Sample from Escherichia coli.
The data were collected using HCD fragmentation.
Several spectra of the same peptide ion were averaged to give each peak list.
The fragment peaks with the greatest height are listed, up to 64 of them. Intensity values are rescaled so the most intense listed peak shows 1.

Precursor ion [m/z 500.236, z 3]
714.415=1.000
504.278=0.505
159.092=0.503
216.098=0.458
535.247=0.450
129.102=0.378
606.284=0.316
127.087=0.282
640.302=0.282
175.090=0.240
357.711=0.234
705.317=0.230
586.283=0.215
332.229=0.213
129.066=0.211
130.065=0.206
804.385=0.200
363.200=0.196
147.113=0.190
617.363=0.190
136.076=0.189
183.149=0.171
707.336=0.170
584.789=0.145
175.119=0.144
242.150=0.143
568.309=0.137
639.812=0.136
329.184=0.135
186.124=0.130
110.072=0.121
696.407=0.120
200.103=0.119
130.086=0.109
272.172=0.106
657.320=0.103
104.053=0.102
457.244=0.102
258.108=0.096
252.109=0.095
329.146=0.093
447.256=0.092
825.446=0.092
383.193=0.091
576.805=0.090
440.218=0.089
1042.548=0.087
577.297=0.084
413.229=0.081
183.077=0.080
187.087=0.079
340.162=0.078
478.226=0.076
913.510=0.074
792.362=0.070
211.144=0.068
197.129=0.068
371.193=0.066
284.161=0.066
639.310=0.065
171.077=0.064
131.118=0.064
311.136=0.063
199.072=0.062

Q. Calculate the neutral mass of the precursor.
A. The expression (m/z − 1.00728) × 3 evaluates to 1497.686 Da.

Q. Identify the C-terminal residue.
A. R, that is, arginine.

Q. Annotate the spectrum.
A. Y immonium (136.08) | W immonium (159.09) | y1 (175.12) | int(AQE-H2O) (311.14) | int(AQE) (329.15) | y3 (363.20) | b4-NH3 (440.22) | b4 (457.24) | y4 (478.23) | y5 (535.25) | y6 (606.28) | b6 (707.34) | y7 (792.36)

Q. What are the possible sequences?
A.
* KAQESYWAGN(+0.98)STR | firm

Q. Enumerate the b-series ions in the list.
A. b4 and b6.

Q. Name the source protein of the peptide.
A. 5-methyltetrahydropteroyltriglutamate--homocysteine methyltransferase (metE, P25665), residues 21 to 33.